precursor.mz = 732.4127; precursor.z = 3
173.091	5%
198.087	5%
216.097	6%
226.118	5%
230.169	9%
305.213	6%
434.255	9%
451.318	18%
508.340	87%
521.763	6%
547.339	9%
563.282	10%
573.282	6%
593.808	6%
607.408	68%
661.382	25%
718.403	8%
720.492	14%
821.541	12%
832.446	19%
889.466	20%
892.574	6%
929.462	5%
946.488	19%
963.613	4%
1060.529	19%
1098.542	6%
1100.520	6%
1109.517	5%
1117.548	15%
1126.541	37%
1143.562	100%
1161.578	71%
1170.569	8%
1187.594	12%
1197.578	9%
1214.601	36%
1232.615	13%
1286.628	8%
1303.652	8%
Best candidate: (tmtpro)-ELNGNGGNTAAATLVGK(tmtpro) [0.99]
PTMs: a TMTpro tag on the N-terminus and a TMTpro tag on K17
Molecular formula: C81[13C]14H161N23[15N]4O31
Error: -1.8 ppm
Explained intensity: 81%
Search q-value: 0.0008
Precursor neutral mass: 2194.216 Da
Order taken from the database: none
Fragment annotation:
b9-H2O	1143.562
y2	508.340
b9	1161.578
y3	607.408
b10-H2O	1214.601
b3	661.382
b6	889.466
b7	946.488
b5	832.446
b8	1060.529
y1	451.318
y4	720.492
b10	1232.615
y5	821.541
b2	547.339
b1	434.255
b4	718.403
b11-NH3	1286.628
b11	1303.652
y6	892.574
internal NT	216.097
intact tag	305.213
b7-NH3	929.462
internal TA	173.091
internal NT-H2O	198.087
y7	963.613

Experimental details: Proteins were digested with trypsin. The instrument was Orbitrap Exploris 480. Peaks come from MaxQuant's processed lists, in which most multiply charged fragments are given as 1+.